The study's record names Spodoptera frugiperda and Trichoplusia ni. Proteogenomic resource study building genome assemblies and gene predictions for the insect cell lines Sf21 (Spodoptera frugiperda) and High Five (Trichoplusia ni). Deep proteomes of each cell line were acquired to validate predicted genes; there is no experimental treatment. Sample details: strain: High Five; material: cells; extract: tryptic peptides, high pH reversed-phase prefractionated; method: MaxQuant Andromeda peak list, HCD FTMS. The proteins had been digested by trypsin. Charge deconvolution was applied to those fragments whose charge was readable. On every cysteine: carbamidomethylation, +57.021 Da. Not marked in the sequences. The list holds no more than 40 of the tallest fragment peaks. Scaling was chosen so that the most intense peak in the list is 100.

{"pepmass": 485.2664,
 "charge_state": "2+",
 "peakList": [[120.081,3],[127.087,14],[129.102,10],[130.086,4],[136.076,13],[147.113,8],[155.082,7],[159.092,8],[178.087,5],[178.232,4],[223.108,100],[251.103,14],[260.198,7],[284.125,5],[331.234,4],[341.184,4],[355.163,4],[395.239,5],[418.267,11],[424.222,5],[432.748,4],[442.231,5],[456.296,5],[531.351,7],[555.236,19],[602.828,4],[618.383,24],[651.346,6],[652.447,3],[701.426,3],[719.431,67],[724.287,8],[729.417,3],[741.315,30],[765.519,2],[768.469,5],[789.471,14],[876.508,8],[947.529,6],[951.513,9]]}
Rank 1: SYTSISALK - very strong
PTMs: none
Chemical formula: C43H72N10O15
Neutral mass: 968.518 Da
Residues the ladder does not order: S1-Y2
Peak annotations:
m/z 129.102: y1-H2O
m/z 130.086: y1-NH3
m/z 136.076: Y immonium
m/z 147.113: y1
m/z 223.108: a2
m/z 251.103: b2
m/z 260.198: y2
m/z 331.234: y3
m/z 418.267: y4
m/z 432.748: y8-H2O++
m/z 531.351: y5
m/z 618.383: y6
m/z 701.426: y7-H2O
m/z 719.431: y7